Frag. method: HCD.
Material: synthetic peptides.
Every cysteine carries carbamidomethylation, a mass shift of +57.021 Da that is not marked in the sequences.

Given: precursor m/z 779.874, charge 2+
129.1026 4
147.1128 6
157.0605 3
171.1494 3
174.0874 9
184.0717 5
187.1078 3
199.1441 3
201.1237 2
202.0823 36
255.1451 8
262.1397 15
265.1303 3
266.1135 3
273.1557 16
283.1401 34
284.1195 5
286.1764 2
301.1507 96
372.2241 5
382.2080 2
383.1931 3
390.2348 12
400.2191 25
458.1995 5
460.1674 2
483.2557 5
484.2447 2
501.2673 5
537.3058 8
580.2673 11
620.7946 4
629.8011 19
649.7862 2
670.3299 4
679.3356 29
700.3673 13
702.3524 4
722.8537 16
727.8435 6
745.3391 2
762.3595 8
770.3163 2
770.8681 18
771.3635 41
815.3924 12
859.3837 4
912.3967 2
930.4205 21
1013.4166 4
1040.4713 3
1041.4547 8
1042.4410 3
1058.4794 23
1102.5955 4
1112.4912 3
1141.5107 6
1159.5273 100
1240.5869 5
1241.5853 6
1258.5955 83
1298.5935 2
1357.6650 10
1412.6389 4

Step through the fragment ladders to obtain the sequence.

For the precursor at m/z 779.874 in charge state 2+, the neutral mass is 1557.733 Da.

Start at 19.018 (water plus a proton) and follow the y series from the C-terminus:
y1 147.1128: +128.0950 = K
y2 262.1397: +115.0269 = D
y3 390.2348: +128.0951 = K
y4 537.3058: +147.0710 = F
y5 700.3673: +163.0615 = Y
y6 815.3924: +115.0251 = D
y7 930.4205: +115.0281 = D
y8 1058.4794: +128.0589 = Q
y9 1159.5273: +101.0479 = T
y10 1258.5955: +99.0682 = V
y11 1357.6650: +99.0695 = V
How far from the last y ion to MH+? 201.08 = possibly N + S

b fragments, read from the N-terminus, starting with one proton (1.007):
b2 202.0823: +201.0750 = possibly N + S
b3 301.1507: +99.0684 = V
b4 400.2191: +99.0684 = V
b5 501.2673: +101.0482 = T
b(n) 859.3837: +358.1164 = a gap of unknown composition
b(n) 1412.6389: +553.2552 = a gap of unknown composition
Going from the last b ion to the whole peptide (MH+ minus water): 128.09 = K

That gives [201.0750 Da]VVTQDDYFKDK; these steps do not settle the rest.

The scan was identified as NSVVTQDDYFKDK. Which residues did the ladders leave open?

- NS: calculated 201.075, observed 201.0750
The peptide's calculated mass is 1557.731 Da.

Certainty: 99%
Fragment annotation: 129.10 [y1-H2O], 147.11 [y1], 171.15 [int VV-CO], 174.09 [a2], 184.07 [b2-H2O], 187.11 [int SV], 199.14 [int VV], 201.12 [int VT], 202.08 [b2], 262.14 [y2], 273.16 [a3], 283.14 [b3-H2O], 286.18 [int SVV], 301.15 [b3], 372.22 [y3-H2O], 382.21 [b4-H2O], 383.19 [b4-NH3], 390.23 [y3], 400.22 [b4], 460.17 [int TQDD], 483.26 [b5-H2O], 484.24 [b5-NH3], 501.27 [b5], 537.31 [y4], 580.27 [y9++], 620.79 [y10-H2O++], 629.80 [y10++], 670.33 [y11-H2O++], 679.34 [y11++], 700.37 [y5], 722.85 [y12++], 770.87 [prec-H2O++], 771.36 [prec-NH3++], 815.39 [y6], 859.38 [b8], 930.42 [y7], 1040.47 [y8-H2O], 1041.45 [y8-NH3], 1058.48 [y8], 1141.51 [y9-H2O], 1159.53 [y9], 1240.59 [y10-H2O], 1241.59 [y10-H2O M+1], 1258.60 [y10], 1357.67 [y11], 1412.64 [b12]